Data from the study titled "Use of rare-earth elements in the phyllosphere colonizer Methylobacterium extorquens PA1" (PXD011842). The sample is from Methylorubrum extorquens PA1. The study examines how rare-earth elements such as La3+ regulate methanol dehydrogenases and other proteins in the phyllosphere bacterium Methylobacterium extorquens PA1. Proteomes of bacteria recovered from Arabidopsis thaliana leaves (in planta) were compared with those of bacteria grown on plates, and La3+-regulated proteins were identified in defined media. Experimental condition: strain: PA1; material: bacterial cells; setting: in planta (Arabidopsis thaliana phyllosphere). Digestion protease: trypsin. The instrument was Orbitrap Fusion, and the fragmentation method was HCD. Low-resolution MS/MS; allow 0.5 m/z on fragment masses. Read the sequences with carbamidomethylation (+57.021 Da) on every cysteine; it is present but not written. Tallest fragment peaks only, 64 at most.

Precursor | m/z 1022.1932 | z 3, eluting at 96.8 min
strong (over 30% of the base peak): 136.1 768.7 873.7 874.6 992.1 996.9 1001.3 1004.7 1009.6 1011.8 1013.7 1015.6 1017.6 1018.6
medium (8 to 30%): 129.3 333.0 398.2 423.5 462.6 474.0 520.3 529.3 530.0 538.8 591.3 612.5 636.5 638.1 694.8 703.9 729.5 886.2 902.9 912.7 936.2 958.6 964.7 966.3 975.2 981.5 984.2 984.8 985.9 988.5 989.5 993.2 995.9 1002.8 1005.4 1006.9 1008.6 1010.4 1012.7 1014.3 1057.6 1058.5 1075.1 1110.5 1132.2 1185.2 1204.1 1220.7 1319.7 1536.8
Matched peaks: 333.0 y2 | 591.3 y4 | 1011.8 y8 | 1110.5 y9 | 768.7 y13^2 | 873.7 y15^2 | 1004.7 y17^2 | 1057.6 b10 | 529.3 b10^2 | 1220.7 b11 | 1319.7 b12 | 129.3 y1-H2O | 398.2 b4-NH3 | 136.1 imm(Y) | 1012.7 y8 M+1
Sequence: NGDKLATELDYVPLPDNVVGLIHEEWK
Match confidence: probable
Competing matches: none
PTMs: none; Monoisotopic mass: 3063.5553 Da; Precursor error: +0.8 ppm; Bonds covered: 8 of 26; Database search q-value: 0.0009